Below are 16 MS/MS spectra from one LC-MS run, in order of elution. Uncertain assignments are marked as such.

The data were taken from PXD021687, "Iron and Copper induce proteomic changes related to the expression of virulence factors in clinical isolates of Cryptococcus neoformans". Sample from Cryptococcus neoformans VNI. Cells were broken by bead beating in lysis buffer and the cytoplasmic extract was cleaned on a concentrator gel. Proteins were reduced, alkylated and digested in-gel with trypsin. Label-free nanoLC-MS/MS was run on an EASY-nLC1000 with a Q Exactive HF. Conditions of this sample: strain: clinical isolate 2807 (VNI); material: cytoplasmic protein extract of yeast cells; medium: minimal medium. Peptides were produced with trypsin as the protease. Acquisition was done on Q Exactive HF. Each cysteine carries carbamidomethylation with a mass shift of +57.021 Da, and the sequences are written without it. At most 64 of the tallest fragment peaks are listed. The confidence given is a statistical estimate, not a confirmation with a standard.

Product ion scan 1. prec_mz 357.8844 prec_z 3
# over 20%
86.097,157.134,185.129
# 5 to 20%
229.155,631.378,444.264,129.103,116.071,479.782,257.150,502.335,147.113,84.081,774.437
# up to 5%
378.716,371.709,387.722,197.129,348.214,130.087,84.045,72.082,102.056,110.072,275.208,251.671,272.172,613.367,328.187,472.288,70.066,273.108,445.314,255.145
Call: LALE(+14.02)EGGLKK (0.90)
Mass error: -2.0 ppm | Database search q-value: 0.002 | From protein: GST N-terminal domain-containing protein (CNAG_00139, J9VG04) | Precursor neutral mass: 1070.631 Da
Peak assignments: 84.045 Imm-E-H2O; 84.081 Imm-K-NH3; 86.097 Imm-L/I; 102.056 Imm-E; 129.103 y(1)-H2O; 130.087 y(1)-NH3; 147.113 y(1); 157.134 a(2); 185.129 b(2); 229.155 int(LE(+14.02)-CO); 251.671 y(5)(2+); 257.150 int(LE(+14.02)); 273.108 int(E(+14.02)E); 275.208 y(2); 328.187 int(ALE(+14.02)); 378.716 y(7)-H2O(2+); 387.722 y(7)(2+); 444.264 y(8)(2+); 445.314 y(4); 479.782 y(9)(2+); 502.335 y(5); 613.367 y(6)-H2O; 631.378 y(6); 774.437 y(7)

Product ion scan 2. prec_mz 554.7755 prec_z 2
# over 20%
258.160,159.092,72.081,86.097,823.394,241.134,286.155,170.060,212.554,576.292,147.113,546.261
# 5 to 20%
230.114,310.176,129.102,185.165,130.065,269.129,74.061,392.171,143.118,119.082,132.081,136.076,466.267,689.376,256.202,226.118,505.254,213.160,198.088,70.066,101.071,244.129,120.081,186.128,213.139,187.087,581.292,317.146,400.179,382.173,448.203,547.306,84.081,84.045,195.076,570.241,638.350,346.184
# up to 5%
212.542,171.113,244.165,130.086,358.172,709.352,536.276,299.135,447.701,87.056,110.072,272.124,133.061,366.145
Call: WVNQDGVYK (0.99)
Mass error: +1.4 ppm | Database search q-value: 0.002 | From protein: Ribosomal protein L15 (CNAG_01486, J9VTA9) | Precursor neutral mass: 1107.536 Da
Peak assignments: 72.081 Imm-V; 84.045 Imm-Q-NH3; 84.081 Imm-K-NH3; 87.056 Imm-N; 101.071 Imm-Q; 129.102 y(1)-H2O; 130.086 y(1)-NH3; 136.076 Imm-Y; 147.113 y(1); 159.092 Imm-W; 258.160 a(2); 272.124 int(DGV); 286.155 b(2); 310.176 y(2); 466.267 y(4); 546.261 parent-NH3(2+); 581.292 y(5); 709.352 y(6); 823.394 y(7)

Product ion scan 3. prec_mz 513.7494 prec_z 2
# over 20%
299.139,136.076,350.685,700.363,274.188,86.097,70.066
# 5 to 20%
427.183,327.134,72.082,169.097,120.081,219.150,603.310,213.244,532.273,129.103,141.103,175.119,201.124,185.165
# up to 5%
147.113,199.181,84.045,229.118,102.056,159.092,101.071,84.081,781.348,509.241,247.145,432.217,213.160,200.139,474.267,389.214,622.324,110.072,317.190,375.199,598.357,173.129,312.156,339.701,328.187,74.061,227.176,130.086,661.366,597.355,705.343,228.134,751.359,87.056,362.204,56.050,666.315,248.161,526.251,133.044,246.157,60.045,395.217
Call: YYPAE(+14.02)DVR (0.90)
Mass error: +2.4 ppm | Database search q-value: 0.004 | From protein: 60S ribosomal protein L6 (CNAG_02234, J9VSJ2) | Precursor neutral mass: 1025.484 Da
Peak assignments: 70.066 Imm-P; 72.082 Imm-V; 136.076 Imm-Y; 141.103 int(PA-CO); 169.097 int(PA); 175.119 y(1); 274.188 y(2); 299.139 a(2); 312.156 int(PAE(+14.02)); 327.134 b(2); 350.685 y(6)(2+); 389.214 y(3); 427.183 int(PAE(+14.02)D); 432.217 y(7)(2+); 526.251 int(PAE(+14.02)DV); 532.273 y(4); 603.310 y(5); 700.363 y(6)

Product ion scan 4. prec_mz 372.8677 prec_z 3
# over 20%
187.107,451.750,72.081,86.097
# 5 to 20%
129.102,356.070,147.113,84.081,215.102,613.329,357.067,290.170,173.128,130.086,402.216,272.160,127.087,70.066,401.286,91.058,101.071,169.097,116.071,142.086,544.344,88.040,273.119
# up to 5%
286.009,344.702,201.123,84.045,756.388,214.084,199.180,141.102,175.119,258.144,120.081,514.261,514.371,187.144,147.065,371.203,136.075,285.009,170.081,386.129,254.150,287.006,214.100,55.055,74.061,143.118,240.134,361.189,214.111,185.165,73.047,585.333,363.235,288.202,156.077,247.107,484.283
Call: DVVDRLEE(+14.02)K (0.90)
Mass error: -0.9 ppm | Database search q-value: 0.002 | From protein: Large subunit ribosomal protein L13 (CNAG_06231, J9W0I6) | Precursor neutral mass: 1115.581 Da
Peak assignments: 72.081 Imm-V; 74.061 y(1)(2+); 84.045 Imm-E-H2O; 84.081 Imm-K-NH3; 86.097 Imm-L/I; 88.040 a(1); 129.102 y(1)-H2O; 130.086 y(1)-NH3; 147.113 y(1); 187.107 a(2); 215.102 b(2); 272.160 y(2)-H2O; 290.170 y(2); 344.702 y(5)(2+); 371.203 int(VDR); 402.216 y(6)(2+); 451.750 y(7)(2+); 484.283 int(VDRL); 514.261 int(DRLE)

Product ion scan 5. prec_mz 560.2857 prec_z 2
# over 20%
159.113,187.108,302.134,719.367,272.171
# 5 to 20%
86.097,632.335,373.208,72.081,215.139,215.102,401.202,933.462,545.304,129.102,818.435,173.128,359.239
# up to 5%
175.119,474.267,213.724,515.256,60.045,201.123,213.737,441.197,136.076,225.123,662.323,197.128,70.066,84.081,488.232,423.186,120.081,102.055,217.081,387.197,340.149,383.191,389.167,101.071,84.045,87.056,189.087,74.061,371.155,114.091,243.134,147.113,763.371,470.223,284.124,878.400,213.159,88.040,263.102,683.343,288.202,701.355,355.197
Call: SVDVSSADALR (0.99)
Mass error: +0.1 ppm | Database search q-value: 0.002 | From protein: Spermidine synthase (CNAG_03476, J9VTF4) | Precursor neutral mass: 1118.557 Da
Peak assignments: 60.045 a(1); 72.081 Imm-V; 86.097 Imm-L/I; 88.040 Imm-D; 159.113 a(2); 175.119 y(1); 187.108 b(2); 215.102 int(VD); 284.124 b(3)-H2O; 288.202 y(2); 302.134 b(3); 359.239 y(3); 373.208 a(4); 383.191 b(4)-H2O; 389.167 int(DVSS); 401.202 b(4); 470.223 b(5)-H2O; 474.267 y(4); 488.232 b(5); 545.304 y(5); 632.335 y(6); 701.355 y(7)-H2O; 719.367 y(7); 818.435 y(8); 933.462 y(9)

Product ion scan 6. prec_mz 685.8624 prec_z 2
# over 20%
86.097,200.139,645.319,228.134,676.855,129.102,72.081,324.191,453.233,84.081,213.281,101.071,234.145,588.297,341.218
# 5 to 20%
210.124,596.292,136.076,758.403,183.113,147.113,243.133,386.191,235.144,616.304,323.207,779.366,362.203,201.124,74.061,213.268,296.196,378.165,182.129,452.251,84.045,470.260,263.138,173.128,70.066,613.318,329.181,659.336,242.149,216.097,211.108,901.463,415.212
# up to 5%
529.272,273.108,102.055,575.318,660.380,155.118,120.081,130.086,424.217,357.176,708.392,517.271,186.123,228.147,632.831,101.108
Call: QVIEE(+14.02)LGPEQSK (0.90)
Mass error: +1.0 ppm | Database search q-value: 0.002 | From protein: Glucose-6-phosphate isomerase (CNAG_03916, J9VJ43) | Precursor neutral mass: 1369.710 Da
Peak assignments: 70.066 Imm-P; 72.081 Imm-V; 84.045 Imm-E-H2O; 84.081 Imm-K-NH3; 86.097 Imm-L/I; 101.071 a(1); 101.108 Imm-K; 102.055 Imm-E; 129.102 y(1)-H2O; 130.086 y(1)-NH3; 147.113 y(1); 200.139 a(2); 210.124 b(2)-H2O; 211.108 b(2)-NH3; 216.097 int(QS); 228.134 b(2); 234.145 y(2); 243.133 int(IE); 273.108 int(EE(+14.02)); 323.207 b(3)-H2O; 324.191 b(3)-NH3; 341.218 b(3); 362.203 y(3); 386.191 int(IEE(+14.02)); 452.251 b(4)-H2O; 453.233 b(4)-NH3; 470.260 b(4); 588.297 y(5); 596.292 b(5)-NH3; 613.318 b(5); 645.319 y(6); 676.855 parent-H2O(2+); 708.392 b(6)-H2O; 758.403 y(7); 901.463 y(8)

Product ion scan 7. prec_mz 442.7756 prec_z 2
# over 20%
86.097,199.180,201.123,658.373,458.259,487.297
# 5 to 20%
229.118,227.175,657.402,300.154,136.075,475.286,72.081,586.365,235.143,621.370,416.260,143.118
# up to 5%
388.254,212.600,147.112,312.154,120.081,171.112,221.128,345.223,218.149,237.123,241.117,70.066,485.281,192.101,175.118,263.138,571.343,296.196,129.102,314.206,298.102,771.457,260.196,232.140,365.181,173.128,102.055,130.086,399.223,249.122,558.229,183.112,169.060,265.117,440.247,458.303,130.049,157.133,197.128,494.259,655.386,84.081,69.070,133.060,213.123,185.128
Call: LISLPE(+14.02)AK (0.90)
Mass error: -1.4 ppm | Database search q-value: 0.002 | From protein: Large subunit ribosomal protein L27Ae (CNAG_03747, J9VFV3) | Precursor neutral mass: 883.537 Da
Peak assignments: 70.066 Imm-P; 84.081 Imm-K-NH3; 86.097 Imm-L/I; 129.102 y(1)-H2O; 130.086 y(1)-NH3; 147.112 y(1); 199.180 a(2); 201.123 y(2)-NH3; 213.123 int(PE(+14.02)-CO); 218.149 y(2); 227.175 b(2); 241.117 int(PE(+14.02)); 296.196 b(3)-H2O; 312.154 int(PE(+14.02)A); 314.206 b(3); 440.247 y(4)-H2O; 458.259 y(4); 571.343 y(5); 658.373 y(6); 771.457 y(7)

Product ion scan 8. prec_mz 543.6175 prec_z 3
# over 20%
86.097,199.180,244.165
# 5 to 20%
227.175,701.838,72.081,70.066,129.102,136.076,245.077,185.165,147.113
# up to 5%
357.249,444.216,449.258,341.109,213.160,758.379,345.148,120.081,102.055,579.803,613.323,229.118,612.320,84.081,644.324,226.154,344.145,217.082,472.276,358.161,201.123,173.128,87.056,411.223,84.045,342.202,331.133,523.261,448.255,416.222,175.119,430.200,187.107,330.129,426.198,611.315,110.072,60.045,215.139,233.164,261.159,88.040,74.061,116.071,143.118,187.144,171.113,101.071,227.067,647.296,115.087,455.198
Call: LLDELN(+0.98)KSQDDLPK (0.70) or LLDELNKSQ(+0.98)DDLPK (0.25)
The doubt is over which residue is modified.
From protein: Transaldolase (CNAG_01984, J9VV89) | Precursor neutral mass: 1627.831 Da
Peak assignments for the leading candidate: 60.045 Imm-S; 70.066 Imm-P; 74.061 y(1)(2+); 84.045 Imm-E-H2O; 84.081 Imm-K-NH3; 86.097 Imm-L/I; 88.040 Imm-D; 101.071 Imm-Q; 102.055 Imm-E; 129.102 y(1)-H2O; 147.113 y(1); 199.180 a(2); 201.123 int(LD-CO); 217.082 int(DE-CO); 226.154 y(2)-H2O; 227.067 int(DE-H2O); 227.175 b(2); 229.118 int(LD); 244.165 y(2); 245.077 int(DE); 342.202 b(3); 344.145 int(DDL); 357.249 y(3); 358.161 int(LDE); 472.276 y(4); 523.261 y(9)(2+); 579.803 y(10)(2+); 644.324 y(11)(2+); 701.838 y(12)(2+); 758.379 y(13)(2+)

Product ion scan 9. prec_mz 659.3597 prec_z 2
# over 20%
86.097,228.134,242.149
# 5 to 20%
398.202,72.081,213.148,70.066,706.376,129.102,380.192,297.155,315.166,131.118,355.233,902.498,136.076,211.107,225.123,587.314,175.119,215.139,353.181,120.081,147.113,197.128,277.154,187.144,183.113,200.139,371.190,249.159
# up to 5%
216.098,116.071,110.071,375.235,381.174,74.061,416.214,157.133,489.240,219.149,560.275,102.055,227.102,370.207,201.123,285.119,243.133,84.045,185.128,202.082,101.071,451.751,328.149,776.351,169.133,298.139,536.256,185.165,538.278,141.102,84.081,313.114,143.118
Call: INSTPVPVDFTK (0.40)
Precursor neutral mass: 1316.705 Da
Peak assignments: 70.066 Imm-P; 72.081 Imm-V; 74.061 Imm-T; 84.081 Imm-K-NH3; 86.097 Imm-L/I; 120.081 Imm-F; 129.102 y(1)-H2O; 147.113 y(1); 169.133 int(PV-CO); 197.128 int(PV); 200.139 a(2); 202.082 int(NS); 211.107 b(2)-NH3; 228.134 b(2); 297.155 b(3)-H2O; 298.139 b(3)-NH3; 315.166 b(3); 398.202 b(4)-H2O; 416.214 b(4); 451.751 y(8)(2+); 706.376 y(6); 902.498 y(8)

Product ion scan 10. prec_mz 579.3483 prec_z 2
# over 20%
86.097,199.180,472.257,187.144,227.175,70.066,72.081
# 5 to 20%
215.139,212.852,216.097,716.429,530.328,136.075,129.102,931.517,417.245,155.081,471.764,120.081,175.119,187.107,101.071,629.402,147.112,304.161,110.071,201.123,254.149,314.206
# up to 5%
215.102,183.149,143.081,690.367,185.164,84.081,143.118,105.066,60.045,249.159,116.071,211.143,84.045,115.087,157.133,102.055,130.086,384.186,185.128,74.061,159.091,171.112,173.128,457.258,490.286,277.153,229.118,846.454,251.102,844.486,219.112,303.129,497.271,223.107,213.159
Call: unknown
Precursor neutral mass: 1156.682 Da

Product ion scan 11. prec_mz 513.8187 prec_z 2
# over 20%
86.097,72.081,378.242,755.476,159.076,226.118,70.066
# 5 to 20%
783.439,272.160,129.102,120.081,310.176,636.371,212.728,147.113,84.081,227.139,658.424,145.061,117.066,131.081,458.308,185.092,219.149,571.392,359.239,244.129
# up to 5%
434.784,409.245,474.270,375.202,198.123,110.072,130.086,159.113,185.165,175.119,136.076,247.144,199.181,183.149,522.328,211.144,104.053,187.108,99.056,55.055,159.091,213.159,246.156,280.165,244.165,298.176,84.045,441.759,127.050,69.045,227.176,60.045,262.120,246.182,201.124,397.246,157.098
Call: SALPSLVLAR (0.99)
Mass error: -0.5 ppm | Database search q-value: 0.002 | From protein: Large subunit ribosomal protein L4e (CNAG_04762, J9W0B1) | Precursor neutral mass: 1025.623 Da
Peak assignments: 60.045 a(1); 70.066 Imm-P; 72.081 Imm-V; 86.097 Imm-L/I; 131.081 a(2); 157.098 int(PS-CO); 159.076 b(2); 175.119 y(1); 183.149 int(LP-CO); 185.092 int(PS); 185.165 int(LV-CO); 201.124 int(SL); 211.144 int(LP); 213.159 int(LV); 244.165 a(3); 246.156 y(2); 272.160 b(3); 280.165 int(LPS-H2O); 298.176 int(LPS); 359.239 y(3); 378.242 y(7)(2+); 397.246 int(PSLV); 434.784 y(8)(2+); 458.308 y(4); 571.392 y(5); 658.424 y(6); 755.476 y(7)

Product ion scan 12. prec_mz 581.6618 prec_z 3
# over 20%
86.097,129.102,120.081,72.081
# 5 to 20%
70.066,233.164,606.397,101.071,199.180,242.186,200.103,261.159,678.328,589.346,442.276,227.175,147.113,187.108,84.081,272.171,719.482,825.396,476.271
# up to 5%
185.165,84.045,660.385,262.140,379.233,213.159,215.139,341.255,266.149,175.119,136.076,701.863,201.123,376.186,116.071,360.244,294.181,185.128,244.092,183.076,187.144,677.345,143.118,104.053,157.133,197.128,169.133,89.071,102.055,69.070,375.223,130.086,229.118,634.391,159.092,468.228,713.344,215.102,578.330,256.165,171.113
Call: LKVPPAIAQFSN(+0.98)TLDK (0.95)
Mass error: +1.2 ppm | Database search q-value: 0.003 | From protein: 60S ribosomal protein L8 (CNAG_05555, J9VX05) | Precursor neutral mass: 1741.964 Da
Peak assignments: 70.066 Imm-P; 72.081 Imm-V; 84.045 Imm-Q-NH3; 84.081 Imm-K-NH3; 86.097 Imm-L/I; 101.071 Imm-Q; 120.081 Imm-F; 129.102 y(1)-H2O; 130.086 y(1)-NH3; 147.113 y(1); 157.133 int(AI-CO); 169.133 int(VP-CO); 185.128 int(AI); 187.144 int(TL-CO); 197.128 int(VP); 200.103 int(AQ); 201.123 int(LD-CO); 215.139 int(TL); 229.118 int(LD); 242.186 b(2); 256.165 int(AIA); 262.140 y(2); 266.149 int(PPA); 294.181 int(VPP); 341.255 b(3); 360.244 b(7)(2+); 375.223 y(3); 379.233 int(PPAI); 468.228 y(8)-H2O(2+); 476.271 y(4); 578.330 int(PPAIAQ); 606.397 b(6); 678.328 y(6); 701.863 y(13)(2+); 719.482 b(7); 825.396 y(7)

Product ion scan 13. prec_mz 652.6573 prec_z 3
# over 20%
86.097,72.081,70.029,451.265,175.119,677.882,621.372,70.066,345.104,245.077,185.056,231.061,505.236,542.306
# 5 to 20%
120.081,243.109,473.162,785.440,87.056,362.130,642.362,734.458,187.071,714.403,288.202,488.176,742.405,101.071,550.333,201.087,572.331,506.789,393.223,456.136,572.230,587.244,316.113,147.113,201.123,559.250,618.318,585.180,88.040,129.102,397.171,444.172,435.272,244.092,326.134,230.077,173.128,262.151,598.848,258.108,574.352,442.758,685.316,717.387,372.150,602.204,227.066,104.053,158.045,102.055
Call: N(+0.98)DNQEASIAGAVAAAHFIR (0.75) or NDN(+0.98)QEASIAGAVAAAHFIR (0.20)
The doubt is over which residue is modified.
From protein: Fructose-bisphosphate aldolase (CNAG_06770, J9VI18) | Precursor neutral mass: 1954.950 Da
Peak assignments for the leading candidate: 72.081 Imm-V; 86.097 Imm-L/I; 87.056 Imm-N; 88.040 a(1); 101.071 Imm-Q; 102.055 Imm-E; 120.081 Imm-F; 173.128 int(SI-CO); 175.119 y(1); 201.087 int(EA); 201.123 int(SI); 230.077 int(DN); 231.061 b(2); 243.109 int(NQ); 258.108 int(QE); 288.202 y(2); 345.104 b(3); 372.150 int(NQE); 393.223 y(7)(2+); 435.272 y(3); 442.758 y(8)(2+); 456.136 b(4)-NH3; 473.162 b(4); 506.789 y(10)(2+); 542.306 y(11)(2+); 572.331 y(4); 585.180 b(5)-NH3; 598.848 y(12)(2+); 602.204 b(5); 642.362 y(13)(2+); 677.882 y(14)(2+); 714.403 y(6); 742.405 y(15)(2+); 785.440 y(7)

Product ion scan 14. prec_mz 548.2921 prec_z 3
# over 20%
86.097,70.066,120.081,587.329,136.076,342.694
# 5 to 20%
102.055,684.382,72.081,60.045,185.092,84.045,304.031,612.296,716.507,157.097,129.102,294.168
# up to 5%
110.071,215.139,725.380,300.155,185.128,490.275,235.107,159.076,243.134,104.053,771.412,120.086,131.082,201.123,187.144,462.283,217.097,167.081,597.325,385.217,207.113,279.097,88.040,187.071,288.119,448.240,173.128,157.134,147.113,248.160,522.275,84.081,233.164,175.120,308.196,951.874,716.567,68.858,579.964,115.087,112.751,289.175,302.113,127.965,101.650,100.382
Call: AGPSDLAIFSPPFAPR (0.75)
Precursor neutral mass: 1641.854 Da
Peak assignments: 60.045 Imm-S; 70.066 Imm-P; 86.097 Imm-L/I; 88.040 Imm-D; 120.081 Imm-F; 157.097 int(PS-CO); 157.134 int(LA-CO); 167.081 int(PS-H2O); 175.120 y(1); 185.092 int(PS); 185.128 int(LA); 207.113 int(FS-CO); 217.097 int(FS-H2O); 235.107 int(FS); 294.168 y(5)(2+); 300.155 int(DLA); 342.694 y(6)(2+); 490.275 y(4); 587.329 y(5); 597.325 int(PSDLAI); 612.296 b(7); 684.382 y(6); 725.380 b(8); 771.412 y(7)

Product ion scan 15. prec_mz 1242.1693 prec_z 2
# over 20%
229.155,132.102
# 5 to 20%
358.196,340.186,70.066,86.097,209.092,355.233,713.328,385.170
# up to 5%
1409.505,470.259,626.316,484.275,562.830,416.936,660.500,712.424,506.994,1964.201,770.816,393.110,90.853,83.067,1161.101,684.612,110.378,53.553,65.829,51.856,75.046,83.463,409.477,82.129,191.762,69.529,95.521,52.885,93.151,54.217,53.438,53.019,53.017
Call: LGLADKYEGVVEPTGELQLIEPL (0.90)
Mass error: +1.4 ppm | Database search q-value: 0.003 | From protein: Large subunit ribosomal protein L5e (CNAG_02928, J9VMD3) | Precursor neutral mass: 2482.324 Da
Peak assignments: 70.066 Imm-P; 86.097 Imm-L/I; 132.102 y(1); 229.155 y(2); 340.186 y(3)-H2O; 355.233 b(4); 358.196 y(3); 385.170 int(EPTG); 470.259 b(5); 484.275 int(ELQL); 626.316 int(PTGELQ); 712.424 y(6)

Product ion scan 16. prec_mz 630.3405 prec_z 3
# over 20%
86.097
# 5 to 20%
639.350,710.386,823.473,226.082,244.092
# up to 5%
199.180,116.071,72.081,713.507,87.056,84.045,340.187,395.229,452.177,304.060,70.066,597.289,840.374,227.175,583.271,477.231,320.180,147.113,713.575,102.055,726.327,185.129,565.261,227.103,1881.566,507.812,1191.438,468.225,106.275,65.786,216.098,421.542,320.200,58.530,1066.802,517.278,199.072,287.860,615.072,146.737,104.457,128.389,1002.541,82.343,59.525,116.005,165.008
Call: ENPELE(+14.02)NLLLAPFFTK (0.90)
Mass error: +0.8 ppm | From protein: 6-phosphogluconate dehydrogenase, decarboxylating (CNAG_07561, J9VI11) | Precursor neutral mass: 1888.000 Da
Peak assignments: 70.066 Imm-P; 84.045 Imm-E-H2O; 86.097 Imm-L/I; 87.056 Imm-N; 102.055 a(1); 116.071 y(2)-NH3(2+); 147.113 y(1); 185.129 int(LA); 199.180 int(LL-CO); 216.098 a(2); 226.082 b(2)-H2O; 227.103 int(PE); 227.175 int(LL); 244.092 b(2); 320.180 y(5)(2+); 340.187 int(PEL); 395.229 y(3); 452.177 b(4)-H2O; 565.261 b(5)-H2O; 583.271 b(5); 597.289 int(PELE(+14.02)N); 639.350 y(5); 710.386 y(6); 726.327 b(6); 823.473 y(7); 840.374 b(7)